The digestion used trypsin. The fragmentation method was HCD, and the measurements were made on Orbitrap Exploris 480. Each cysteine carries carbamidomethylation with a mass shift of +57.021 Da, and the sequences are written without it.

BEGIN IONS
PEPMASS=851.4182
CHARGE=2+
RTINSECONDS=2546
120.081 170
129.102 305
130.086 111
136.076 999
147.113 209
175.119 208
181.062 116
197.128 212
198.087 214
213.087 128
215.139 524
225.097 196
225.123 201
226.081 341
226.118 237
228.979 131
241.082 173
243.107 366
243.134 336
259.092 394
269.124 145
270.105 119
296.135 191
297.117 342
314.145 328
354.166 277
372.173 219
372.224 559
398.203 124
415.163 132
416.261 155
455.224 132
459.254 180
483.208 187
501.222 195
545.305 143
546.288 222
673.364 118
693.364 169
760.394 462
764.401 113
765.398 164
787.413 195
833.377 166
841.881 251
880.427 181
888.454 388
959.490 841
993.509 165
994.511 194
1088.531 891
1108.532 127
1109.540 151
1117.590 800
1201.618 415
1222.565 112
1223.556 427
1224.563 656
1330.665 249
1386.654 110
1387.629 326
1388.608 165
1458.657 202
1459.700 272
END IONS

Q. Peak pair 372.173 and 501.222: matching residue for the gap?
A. Gap: 129.049 | Match: glutamate (E) | Residue mass: 129.043

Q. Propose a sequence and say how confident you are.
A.
- EIEELEAQSQELQR: very strong, 99%

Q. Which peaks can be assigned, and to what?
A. y1 175.119, a2 215.139, b2-18 225.123, b2 243.134, b3-18 354.166, b3 372.173, y3 416.261, b4-18 483.208, b4 501.222, y4 545.305, y5 673.364, y6 760.394, y7 888.454, y8 959.490, y9 1088.531, y10 1201.618, y11 1330.665, y12 1459.700

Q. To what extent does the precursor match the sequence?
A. theoretical_mz=851.4181; error=+0.1 ppm.